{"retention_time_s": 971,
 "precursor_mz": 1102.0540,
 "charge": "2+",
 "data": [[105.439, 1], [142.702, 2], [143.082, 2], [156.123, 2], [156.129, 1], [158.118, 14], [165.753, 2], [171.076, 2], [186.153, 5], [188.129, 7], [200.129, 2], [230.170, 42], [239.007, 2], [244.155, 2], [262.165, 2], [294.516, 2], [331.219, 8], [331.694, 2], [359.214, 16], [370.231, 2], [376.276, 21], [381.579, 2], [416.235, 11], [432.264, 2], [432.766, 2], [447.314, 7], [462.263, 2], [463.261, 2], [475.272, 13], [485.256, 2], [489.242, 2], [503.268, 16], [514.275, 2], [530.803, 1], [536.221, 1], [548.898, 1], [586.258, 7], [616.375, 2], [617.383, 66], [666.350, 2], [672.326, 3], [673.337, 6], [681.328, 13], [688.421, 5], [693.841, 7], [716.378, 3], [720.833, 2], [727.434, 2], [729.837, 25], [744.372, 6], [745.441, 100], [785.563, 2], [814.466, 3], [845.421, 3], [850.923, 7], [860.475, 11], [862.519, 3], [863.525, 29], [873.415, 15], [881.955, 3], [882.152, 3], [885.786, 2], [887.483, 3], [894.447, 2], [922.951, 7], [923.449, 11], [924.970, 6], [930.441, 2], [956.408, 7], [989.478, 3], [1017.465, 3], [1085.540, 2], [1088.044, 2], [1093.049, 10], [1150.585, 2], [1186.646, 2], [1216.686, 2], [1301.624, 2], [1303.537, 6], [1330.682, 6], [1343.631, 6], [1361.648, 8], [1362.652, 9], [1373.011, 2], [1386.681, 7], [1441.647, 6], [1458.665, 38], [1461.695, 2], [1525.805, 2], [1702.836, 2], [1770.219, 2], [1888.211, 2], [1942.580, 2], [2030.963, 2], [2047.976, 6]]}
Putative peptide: (+229.16)-EGSP(+15.99)GAEGSP(+15.99)GRDGAP(+15.99)GAK(+229.16), probability 0.75
Precursor neutral mass: 2202.093 Da
Annotated peaks: y1 at 376.276, y2 at 447.314, y4 at 617.383, y5 at 688.421, y6 at 745.441, y7 at 860.475, y10 at 1186.646, y12 at 1330.682, y16++ at 850.923, y17++ at 894.447, y18++ at 922.951, b1 at 359.214, b2 at 416.235, b3 at 503.268, b5 at 673.337, b6 at 744.372, b7 at 873.415, b8 at 930.441, b9 at 1017.465, b12 at 1343.631, b12++ at 672.326, b13 at 1458.665, b13++ at 729.837, b3-H2O at 485.256, b13-NH3 at 1441.647, b13-H2O++ at 720.833, a1 at 331.219, a3 at 475.272, a6 at 716.378, a7 at 845.421, a9 at 989.478, precursor-H2O++ at 1093.049, internal P(+15.99)G-CO at 143.082, internal P(+15.99)G at 171.076, cleaved tag at 230.170, y18++ 13C at 923.449

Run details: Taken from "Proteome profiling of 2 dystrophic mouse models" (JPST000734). The biological source of the sample is Mus musculus. Experimental condition: strain: C57BL/6 background; material: tibialis anterior muscle; health: mixed: healthy and Duchenne muscular dystrophy models; time: 16 weeks of age; multiplexed genotypes: wild type, mdx, mdx52 (3 mice each); fraction: IEF fraction 48. The protease here was trypsin. Instrument: Q Exactive (fragmentation by HCD).